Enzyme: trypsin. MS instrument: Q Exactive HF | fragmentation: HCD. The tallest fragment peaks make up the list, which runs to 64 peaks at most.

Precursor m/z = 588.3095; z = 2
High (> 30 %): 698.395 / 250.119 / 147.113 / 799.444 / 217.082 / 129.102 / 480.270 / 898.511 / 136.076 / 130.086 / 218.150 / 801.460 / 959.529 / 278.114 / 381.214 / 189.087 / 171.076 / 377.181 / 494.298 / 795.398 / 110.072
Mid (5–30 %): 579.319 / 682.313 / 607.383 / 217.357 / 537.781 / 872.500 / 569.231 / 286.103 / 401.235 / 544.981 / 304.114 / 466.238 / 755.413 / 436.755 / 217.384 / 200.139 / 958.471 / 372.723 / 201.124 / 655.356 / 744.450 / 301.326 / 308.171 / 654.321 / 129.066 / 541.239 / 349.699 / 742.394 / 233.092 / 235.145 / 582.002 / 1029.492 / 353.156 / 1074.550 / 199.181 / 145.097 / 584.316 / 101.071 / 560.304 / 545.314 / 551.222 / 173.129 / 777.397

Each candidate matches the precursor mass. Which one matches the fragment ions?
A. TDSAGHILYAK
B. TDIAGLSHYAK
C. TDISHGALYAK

(A)
Compare the matched b and y ions: 22 for A, 11 for B and 13 for C.

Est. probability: 90%
Interpreted peaks:
147.11 → y1
218.15 → y2
381.21 → y3
494.30 → y4
607.38 → y5
744.45 → y6
372.72 → y6^2
801.46 → y7
401.24 → y7^2
872.50 → y8
436.76 → y8^2
959.53 → y9
480.27 → y9^2
1074.55 → y10
537.78 → y10^2
217.08 → b2
304.11 → b3
569.23 → b6
682.31 → b7
795.40 → b8
958.47 → b9
1029.49 → b10
129.10 → y1-H2O
130.09 → y1-NH3
200.14 → y2-H2O
201.12 → y2-NH3
286.10 → b3-H2O
551.22 → b6-H2O
777.40 → b8-H2O
189.09 → a2
541.24 → a6
654.32 → a7
101.07 → internal-AG-CO
129.07 → internal-AG
308.17 → internal-GHI
353.16 → internal-SAGH
110.07 → imm(H)
136.08 → imm(Y)